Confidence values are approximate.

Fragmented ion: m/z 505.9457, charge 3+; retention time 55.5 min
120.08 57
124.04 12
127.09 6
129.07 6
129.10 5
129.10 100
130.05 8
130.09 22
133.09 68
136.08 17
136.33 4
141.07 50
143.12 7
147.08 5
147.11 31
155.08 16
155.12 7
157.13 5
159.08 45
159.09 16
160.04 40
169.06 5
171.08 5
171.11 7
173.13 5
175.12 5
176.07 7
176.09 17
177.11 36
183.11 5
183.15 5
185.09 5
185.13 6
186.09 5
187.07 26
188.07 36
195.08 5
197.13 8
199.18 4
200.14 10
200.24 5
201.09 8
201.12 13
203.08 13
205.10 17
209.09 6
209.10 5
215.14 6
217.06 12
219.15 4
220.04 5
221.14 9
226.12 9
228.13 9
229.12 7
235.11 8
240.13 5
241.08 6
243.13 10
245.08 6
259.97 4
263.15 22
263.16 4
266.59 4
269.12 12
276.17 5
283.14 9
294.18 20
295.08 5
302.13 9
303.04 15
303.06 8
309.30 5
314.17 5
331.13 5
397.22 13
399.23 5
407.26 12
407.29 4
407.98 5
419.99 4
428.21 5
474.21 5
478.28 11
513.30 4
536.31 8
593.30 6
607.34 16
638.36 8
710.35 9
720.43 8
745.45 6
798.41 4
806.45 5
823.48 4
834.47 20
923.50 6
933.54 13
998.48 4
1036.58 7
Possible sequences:
1. GEPGNKVNLAELFK (confidence 0.99)
Modifications: none | Molecular formula: C68H110N18O21 | Calculated monoisotopic mass: 1514.8093 Da | Precursor mass error: +3.9 ppm | Explained intensity: 35% | Bond coverage: 9 of 13 | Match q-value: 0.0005 | From protein: Peroxiredoxin-5, mitochondrial (PRDX5, P30044) | Species: Homo sapiens | Precursor neutral mass: 1514.815 Da | Residues whose order the peaks leave open: G1-E2, P3-K6
Assignments:
ion	m/z
y1	147.11
y2	294.18
y3	407.26
y4	536.31
y5	607.34
y6	720.43
y7	834.47
y8	933.54
b2	187.07
y1-18	129.10
y1-17	130.09
y2-18	276.17
b2-18	169.06
b6-18^2+	283.14
a2	159.08
int PGN	269.12
int LAE	314.17
int PGNK	397.22
int GNKV	399.23
imm F	120.08

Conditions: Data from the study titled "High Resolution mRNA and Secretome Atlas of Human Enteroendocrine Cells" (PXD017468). Species of origin: Homo sapiens. Experimental condition: material: organoid conditioned medium; treatment: forskolin; dose: 10 µM; time: 24 h secretion after 5 days differentiation; extract: 10 kDa filtrate, endogenous peptides. The proteins were cleaved with trypsin. The instrument in this experiment was Q Exactive HF; ions were fragmented by HCD.